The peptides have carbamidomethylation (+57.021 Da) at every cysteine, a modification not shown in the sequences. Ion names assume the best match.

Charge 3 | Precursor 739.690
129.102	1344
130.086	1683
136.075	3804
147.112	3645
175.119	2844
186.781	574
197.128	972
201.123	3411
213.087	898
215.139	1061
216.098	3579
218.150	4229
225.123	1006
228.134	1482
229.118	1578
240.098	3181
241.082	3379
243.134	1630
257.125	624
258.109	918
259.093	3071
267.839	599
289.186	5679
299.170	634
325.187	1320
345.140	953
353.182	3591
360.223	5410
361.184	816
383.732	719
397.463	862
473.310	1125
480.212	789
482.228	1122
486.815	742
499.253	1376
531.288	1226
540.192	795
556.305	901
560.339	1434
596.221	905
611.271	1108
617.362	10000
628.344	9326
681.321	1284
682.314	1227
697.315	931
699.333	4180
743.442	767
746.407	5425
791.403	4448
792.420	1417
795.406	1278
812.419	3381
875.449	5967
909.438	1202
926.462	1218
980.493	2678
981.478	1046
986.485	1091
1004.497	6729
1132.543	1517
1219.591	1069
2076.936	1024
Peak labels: y1 147.11 | y2 218.15 | y3 289.19 | y4 360.22 | y5 473.31 | y6 560.34 | y7 617.36 | y8 746.41 | y9 875.45 | y10 1004.50 | y11 1132.54 | y12 1219.59 | y19++ 980.49 | b2 257.13 | b4 499.25 | b6 699.33 | b7 812.42 | b8 926.46 | y1-H2O 129.10 | y1-NH3 130.09 | y2-NH3 201.12 | y10-H2O 986.49 | b2-NH3 240.10 | b3-NH3 353.18 | b4-NH3 482.23 | b5-NH3 611.27 | b6-H2O 681.32 | b6-NH3 682.31 | b8-NH3 909.44 | internal-LE-CO 215.14 | internal-SQ 216.10 | internal-LE-H2O 225.12 | internal-LN 228.13 | internal-EE-H2O 241.08 | internal-LE 243.13 | internal-QE 258.11 | internal-EE 259.09 | internal-ALN 299.17 | internal-SQE 345.14
Top candidate: QQLEEALNASQEEEGSLAAAK isolated at M+1 (likely); QQLEEALN[+0.9840]ASQEEEGSLAAAK (unlikely)
Deamidation and a 13C precursor both add about 1 Da.

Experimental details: The sample is from Homo sapiens. For digestion, trypsin was used. Dissociation method: HCD.